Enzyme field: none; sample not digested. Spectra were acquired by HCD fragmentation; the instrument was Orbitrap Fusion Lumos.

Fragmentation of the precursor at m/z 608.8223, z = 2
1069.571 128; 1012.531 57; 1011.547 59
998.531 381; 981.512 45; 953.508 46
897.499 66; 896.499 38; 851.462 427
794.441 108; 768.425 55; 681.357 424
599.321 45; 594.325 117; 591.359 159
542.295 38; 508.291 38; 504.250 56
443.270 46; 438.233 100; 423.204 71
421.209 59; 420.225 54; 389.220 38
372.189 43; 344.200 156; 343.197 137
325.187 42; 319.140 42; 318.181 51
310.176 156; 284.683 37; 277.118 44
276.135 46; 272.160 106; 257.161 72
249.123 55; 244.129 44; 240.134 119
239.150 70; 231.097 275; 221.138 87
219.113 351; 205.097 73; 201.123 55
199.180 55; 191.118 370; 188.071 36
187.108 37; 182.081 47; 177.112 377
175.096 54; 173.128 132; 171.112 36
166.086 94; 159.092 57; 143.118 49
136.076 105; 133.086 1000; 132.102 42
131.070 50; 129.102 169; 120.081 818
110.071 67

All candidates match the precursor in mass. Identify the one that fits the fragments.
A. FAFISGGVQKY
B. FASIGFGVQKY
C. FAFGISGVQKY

The answer is C.

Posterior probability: 99%
Peak annotations: 120.08 [immonium F] | 136.08 [immonium Y] | 143.12 [int. GI-CO] | 171.11 [int. GI] | 173.13 [int. IS-CO] | 182.08 [y1] | 191.12 [a2] | 201.12 [int. IS] | 205.10 [int. FG] | 219.11 [b2] | 244.13 [int. SGV] | 257.16 [int. QK] | 276.14 [int. AFG] | 310.18 [y2] | 318.18 [int. FGI] | 372.19 [int. SGVQ] | 389.22 [int. AFGI] | 420.23 [y3-H2O] | 421.21 [y3-NH3] | 423.20 [b4] | 438.23 [y3] | 594.33 [y5] | 681.36 [y6] | 794.44 [y7] | 851.46 [y8] | 981.51 [y9-NH3] | 998.53 [y9] | 1069.57 [y10]